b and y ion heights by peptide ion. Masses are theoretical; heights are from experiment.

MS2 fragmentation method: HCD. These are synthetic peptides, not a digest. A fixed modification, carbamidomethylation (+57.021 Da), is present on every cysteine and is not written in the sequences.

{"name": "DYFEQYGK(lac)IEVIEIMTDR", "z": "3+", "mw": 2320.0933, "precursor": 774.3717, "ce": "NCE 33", "x": [764.36, 877.44, 175.12, 635.32, 976.51, 522.23, 1105.56, 279.10, 391.19, 1218.64, 1103.47, 555.21, 846.33, 290.15, 426.17], "relInt": [1000, 729, 574, 554, 480, 459, 402, 372, 292, 235, 125, 124, 99, 92, 90], "ann": ["y6", "y7", "y1", "y5", "y8", "y4", "y9", "b2", "y3", "y10", "b8", "b4", "b6", "y2", "b3"]}

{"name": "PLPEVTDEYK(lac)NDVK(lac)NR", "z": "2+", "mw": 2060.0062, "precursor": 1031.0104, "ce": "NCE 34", "x": [1525.71, 175.12, 588.35, 1309.64, 1180.60, 817.42, 1017.53, 1424.67, 289.16, 211.14, 1624.78, 489.28, 703.37, 437.24, 1850.88, 925.94], "relInt": [1000, 968, 946, 831, 677, 603, 582, 458, 380, 366, 366, 339, 311, 302, 265, 183], "ann": ["y11", "y1", "y4", "y9", "y8", "y6", "y7", "y10", "y2", "b2", "y12", "y3", "y5", "b4", "y14", "y14^2"]}

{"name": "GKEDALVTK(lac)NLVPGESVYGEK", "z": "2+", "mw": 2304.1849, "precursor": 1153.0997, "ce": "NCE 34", "x": [965.46, 496.24, 614.31, 315.17, 186.12, 430.19, 1064.53, 682.34, 501.23, 713.38, 814.43, 811.38, 333.18, 595.31, 147.11, 1340.74], "relInt": [1000, 240, 188, 155, 129, 127, 118, 111, 108, 107, 102, 94, 93, 81, 76, 67], "ann": ["y9", "y4", "b6", "b3", "b2", "b4", "y10", "y6", "b5", "b7", "b8", "y7", "y3", "y5", "y1", "b12"]}

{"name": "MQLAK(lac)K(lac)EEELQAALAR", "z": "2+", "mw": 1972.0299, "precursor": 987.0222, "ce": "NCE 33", "x": [260.11, 175.12, 1129.58, 1329.70, 373.19, 1000.54, 742.46, 246.16, 501.31, 871.50, 629.37, 430.28, 1529.82, 359.24, 444.23, 1600.85], "relInt": [1000, 684, 555, 470, 422, 310, 296, 211, 201, 177, 143, 136, 132, 132, 119, 116], "ann": ["b2", "y1", "y10", "y11", "b3", "y9", "y7", "y2", "y5", "y8", "y6", "y4", "y12", "y3", "b4", "y13"]}

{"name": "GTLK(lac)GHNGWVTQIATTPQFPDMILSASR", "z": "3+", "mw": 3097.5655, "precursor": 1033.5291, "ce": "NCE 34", "x": [1361.69, 989.51, 175.12, 777.43, 1136.58, 1122.57, 1023.50, 1351.68, 1563.78, 1462.73, 1462.74, 420.22, 1464.76, 1634.82, 780.40, 1264.64, 681.35, 1223.62, 1535.80, 666.36, 1636.84, 533.30, 676.34, 892.46, 561.79, 837.42, 612.31, 646.39, 472.28, 262.15, 512.25, 333.19, 568.79, 732.88, 782.40, 1747.90, 495.26, 159.08, 731.87], "relInt": [1000, 594, 346, 259, 251, 220, 157, 146, 112, 99, 99, 97, 94, 85, 85, 80, 63, 61, 53, 52, 50, 49, 49, 47, 45, 45, 43, 40, 40, 34, 32, 28, 27, 22, 15, 13, 12, 11, 11], "ann": ["y12", "y9", "y1", "y7", "y10", "b10", "b9", "b12", "y14", "b27^2", "y13", "y4", "b13", "y15", "b7", "y11", "y12^2", "b11", "b14", "b6", "b15", "y5", "b12^2", "y8", "b10^2", "b8", "b11^2", "y6", "b4", "y2", "b9^2", "y3", "y10^2", "b13^2", "y14^2", "y16", "y9^2", "b2", "y13^2"]}

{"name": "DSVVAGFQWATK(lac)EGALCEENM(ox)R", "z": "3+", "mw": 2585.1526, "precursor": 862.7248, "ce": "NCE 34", "x": [302.13, 401.20, 694.28, 472.24, 565.24, 175.12, 203.07, 436.20, 891.89, 1095.46, 322.15, 676.33, 990.47, 804.39, 529.26, 1061.51], "relInt": [1000, 444, 435, 388, 372, 261, 238, 224, 200, 178, 121, 116, 110, 110, 91, 82], "ann": ["b3", "b4", "y5", "b5", "y4", "y1", "b2", "y3", "y14^2", "y9", "y2", "b7", "b9", "b8", "b6", "b10"]}

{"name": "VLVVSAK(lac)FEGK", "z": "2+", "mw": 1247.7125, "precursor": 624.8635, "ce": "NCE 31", "x": [147.11, 213.16, 838.43, 937.50, 480.25, 1036.57, 312.23, 204.13, 751.40, 680.36, 333.18, 419.72, 551.81, 523.30, 411.30, 385.24], "relInt": [1000, 898, 492, 445, 391, 381, 374, 204, 161, 125, 122, 107, 43, 40, 30, 15], "ann": ["y1", "b2", "y7", "y8", "y4", "y9", "b3", "y2", "y6", "y5", "y3", "y7^2", "b10^2", "b9^2", "b4", "b7^2"]}